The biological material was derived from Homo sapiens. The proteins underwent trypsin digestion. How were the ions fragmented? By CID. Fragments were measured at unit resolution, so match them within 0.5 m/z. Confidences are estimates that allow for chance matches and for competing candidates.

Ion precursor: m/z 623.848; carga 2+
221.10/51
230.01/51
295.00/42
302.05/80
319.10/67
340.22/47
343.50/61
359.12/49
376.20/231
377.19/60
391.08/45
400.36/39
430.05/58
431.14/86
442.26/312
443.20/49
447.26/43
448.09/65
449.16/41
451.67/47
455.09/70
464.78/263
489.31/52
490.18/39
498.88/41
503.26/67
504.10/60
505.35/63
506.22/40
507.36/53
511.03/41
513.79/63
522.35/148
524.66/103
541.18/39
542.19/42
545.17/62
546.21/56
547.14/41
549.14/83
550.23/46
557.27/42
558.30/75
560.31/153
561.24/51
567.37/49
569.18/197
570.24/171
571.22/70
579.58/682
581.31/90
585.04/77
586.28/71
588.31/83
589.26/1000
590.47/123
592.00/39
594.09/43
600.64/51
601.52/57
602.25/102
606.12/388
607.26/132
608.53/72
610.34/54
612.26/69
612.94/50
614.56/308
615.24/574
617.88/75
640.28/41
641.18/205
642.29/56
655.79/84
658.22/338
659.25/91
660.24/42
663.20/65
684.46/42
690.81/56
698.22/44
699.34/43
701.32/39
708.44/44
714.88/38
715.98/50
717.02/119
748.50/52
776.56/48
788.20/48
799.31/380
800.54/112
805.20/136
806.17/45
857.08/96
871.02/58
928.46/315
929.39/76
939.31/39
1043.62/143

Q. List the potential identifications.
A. (tmt)-LVFPLEDNA
Assignment confidence: confident, 99%

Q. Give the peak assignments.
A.
mz,ion
319.10,y3+
448.09,y4+
658.22,y6+
805.20,y7+
442.26,b2+
589.26,b3+
799.31,b5+
928.46,b6+
1043.62,b7+
430.05,y4-H2O+
431.14,y4-NH3+
640.28,y6-H2O+
641.18,y6-NH3+
788.20,y7-NH3+
614.56,precursor-H2O++
443.20,b2+ iso1
642.29,y6-NH3+ iso1
659.25,y6+ iso1
806.17,y7+ iso1
929.39,b6+ iso1

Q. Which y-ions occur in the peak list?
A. y3, y4, y6 and y7.

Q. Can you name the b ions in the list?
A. b2, b3, b5, b6 and b7.

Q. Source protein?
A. Sodium/hydrogen exchanger 7 (SLC9A7, Q96T83), residues 717 to 725.